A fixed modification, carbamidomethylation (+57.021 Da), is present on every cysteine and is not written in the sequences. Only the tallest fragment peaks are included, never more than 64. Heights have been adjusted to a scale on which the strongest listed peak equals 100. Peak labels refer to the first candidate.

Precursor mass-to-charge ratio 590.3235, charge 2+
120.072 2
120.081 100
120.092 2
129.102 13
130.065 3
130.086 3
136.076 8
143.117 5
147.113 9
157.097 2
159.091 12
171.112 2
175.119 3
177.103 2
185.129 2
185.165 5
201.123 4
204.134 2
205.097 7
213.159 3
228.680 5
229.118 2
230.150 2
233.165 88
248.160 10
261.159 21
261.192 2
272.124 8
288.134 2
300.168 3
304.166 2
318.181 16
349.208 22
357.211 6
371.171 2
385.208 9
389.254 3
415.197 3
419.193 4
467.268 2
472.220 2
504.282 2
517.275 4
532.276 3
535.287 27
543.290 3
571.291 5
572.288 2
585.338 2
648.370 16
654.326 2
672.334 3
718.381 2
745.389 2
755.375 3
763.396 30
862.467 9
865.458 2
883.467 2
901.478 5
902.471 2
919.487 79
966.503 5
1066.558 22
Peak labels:
m/z 120.081: immonium F
m/z 129.102: y1-H2O
m/z 130.086: y1-NH3
m/z 147.113: y1
m/z 157.097: int(GV)
m/z 159.091: immonium W
m/z 177.103: int(FG-CO)
m/z 201.123: int(DI-CO)
m/z 205.097: int(FG)
m/z 229.118: int(DI)
m/z 230.150: y2-H2O
m/z 233.165: a2
m/z 248.160: y2
m/z 261.159: b2
m/z 272.124: int(GVD)
m/z 288.134: int(WT)
m/z 300.168: b3-H2O
m/z 304.166: int(FGV)
m/z 318.181: b3
m/z 349.208: y3
m/z 385.208: int(GVDI)
m/z 415.197: int(DIW)
m/z 419.193: int(FGVD)
m/z 504.282: a5
m/z 517.275: y4-H2O
m/z 532.276: b5
m/z 535.287: y4
m/z 648.370: y5
m/z 745.389: y6-H2O
m/z 763.396: y6
m/z 862.467: y7
m/z 901.478: y8-H2O
m/z 919.487: y8
m/z 1066.558: y9
Suggested sequence: LFGVDIWTTK, very strong
Error: -0.9 ppm
Bonds covered: 9 of 9
Neutral mass: 1178.632 Da
Order taken from the database: none

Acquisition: Peptides were generated by digestion with trypsin. Data were collected with HCD fragmentation on Q Exactive HF.